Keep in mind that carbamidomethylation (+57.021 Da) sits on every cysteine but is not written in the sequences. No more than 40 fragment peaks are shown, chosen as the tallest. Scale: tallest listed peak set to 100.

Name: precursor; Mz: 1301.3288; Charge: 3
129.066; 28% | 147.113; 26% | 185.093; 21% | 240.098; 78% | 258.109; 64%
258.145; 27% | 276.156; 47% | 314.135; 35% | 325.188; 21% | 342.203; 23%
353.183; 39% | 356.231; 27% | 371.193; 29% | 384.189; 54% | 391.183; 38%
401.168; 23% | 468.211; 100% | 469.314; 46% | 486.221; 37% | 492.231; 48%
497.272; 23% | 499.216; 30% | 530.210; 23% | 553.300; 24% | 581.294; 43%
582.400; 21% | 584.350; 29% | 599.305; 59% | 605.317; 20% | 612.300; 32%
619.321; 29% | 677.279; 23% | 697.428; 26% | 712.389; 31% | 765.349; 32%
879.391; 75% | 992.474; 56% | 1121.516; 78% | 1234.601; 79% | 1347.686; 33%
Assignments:
147.113,y1
185.093,internal PS
240.098,b2-H2O
258.109,b2
258.145,y2-H2O
276.156,y2
314.135,internal PTD
342.203,internal LDI
353.183,b3-H2O
356.231,internal IK(gg)
371.193,b3
384.189,internal PSAQ
391.183,y3
401.168,internal SPTD
468.211,b4-H2O
469.314,internal IIK(gg)
486.221,b4
492.231,y4
497.272,internal PSAQI
530.210,internal PTDSE
581.294,b5-H2O
582.400,internal IIK(gg)I
599.305,b5
605.317,y5
677.279,internal PTDSEF
712.389,b6
765.349,y6
879.391,y7
992.474,y8
1121.516,y9
1234.601,y10
1347.686,y11
Peptide: EQLDIIK(gg)IIDPSAQISPTDSEFIIELNCLTDEK
Chance of being right: 99%
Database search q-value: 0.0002
Protein's organism: Homo sapiens
Observed mass: 3900.965 Da

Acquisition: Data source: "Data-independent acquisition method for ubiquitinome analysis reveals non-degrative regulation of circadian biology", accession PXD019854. Taxon: Homo sapiens. Sample details: strain: U2OS; material: cells; treatment: MG132 (proteasome inhibitor); dose: 10 µM; time: 4 h; medium: DMEM with 10% fetal bovine serum; extract: diGly (K-ε-GG) antibody enrichment; fraction: pool P1. Digestion protease: trypsin. Setup: Q Exactive, HCD.